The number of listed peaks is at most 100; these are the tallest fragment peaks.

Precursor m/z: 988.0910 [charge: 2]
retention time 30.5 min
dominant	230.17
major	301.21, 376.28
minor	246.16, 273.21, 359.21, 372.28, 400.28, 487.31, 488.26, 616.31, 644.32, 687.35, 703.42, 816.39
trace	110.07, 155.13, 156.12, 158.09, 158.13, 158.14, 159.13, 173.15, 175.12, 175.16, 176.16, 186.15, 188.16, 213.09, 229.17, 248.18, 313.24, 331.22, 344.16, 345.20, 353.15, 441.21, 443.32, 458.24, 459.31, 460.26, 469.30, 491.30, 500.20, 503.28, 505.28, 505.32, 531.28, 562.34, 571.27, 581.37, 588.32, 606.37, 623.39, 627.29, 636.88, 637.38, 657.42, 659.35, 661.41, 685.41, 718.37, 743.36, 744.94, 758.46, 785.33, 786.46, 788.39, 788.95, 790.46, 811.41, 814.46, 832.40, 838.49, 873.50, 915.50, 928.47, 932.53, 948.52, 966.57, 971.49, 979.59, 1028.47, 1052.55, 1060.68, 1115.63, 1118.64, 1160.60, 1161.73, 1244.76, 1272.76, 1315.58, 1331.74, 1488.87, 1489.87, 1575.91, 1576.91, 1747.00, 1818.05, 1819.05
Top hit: [+229.1629]-AVSPTETK[+229.1629]PTEK[+229.1629] 99%
Calculated mass: 1974.1606 Da
Explained intensity: 52%
Bond coverage: 10 of 11
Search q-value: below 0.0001
Precursor neutral mass: 1974.167 Da
Peak assignments: 230.17 = tag ion, 376.28 = y1, 301.21 = b1, 703.42 = y4, 400.28 = b2, 487.31 = b3, 273.21 = a1, 372.28 = a2, 459.31 = a3, 786.46 = a6, 814.46 = b6, 1489.87 = y9 isotope, 685.41 = b5, 744.94 = y9^2, 1060.68 = y5, 505.32 = y2, 1272.76 = b8, 1488.87 = y9, 915.50 = b7, 1576.91 = y10 isotope, 1161.73 = y6, 637.38 = b8^2 isotope, 1244.76 = a8, 1575.91 = y10, 469.30 = b3-H2O, 581.37 = y6^2, 657.42 = a5, 636.88 = b8^2, 606.37 = y3
Another precursor seems to contribute: [+229.1629]-EEQAEPDGTEVADK[+229.1629], 2+, precursor 988.50. Ions: 488.26 = b2, 491.30 = y2, 562.34 = y3, 616.31 = b3, 661.41 = y4, 687.35 = b4, 816.39 = b5, 948.52 = y7, 1028.47 = b7, 1160.60 = y9, 1315.58 = b10

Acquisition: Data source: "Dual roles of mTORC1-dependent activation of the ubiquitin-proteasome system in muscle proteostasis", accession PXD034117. Biological source: Mus musculus. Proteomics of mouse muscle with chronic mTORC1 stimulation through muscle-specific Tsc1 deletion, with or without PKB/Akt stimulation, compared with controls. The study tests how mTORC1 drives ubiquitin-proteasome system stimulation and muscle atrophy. Recorded for this sample: material: skeletal muscle. Digestion of the proteins employed trypsin. Spectra were acquired on Q Exactive HF.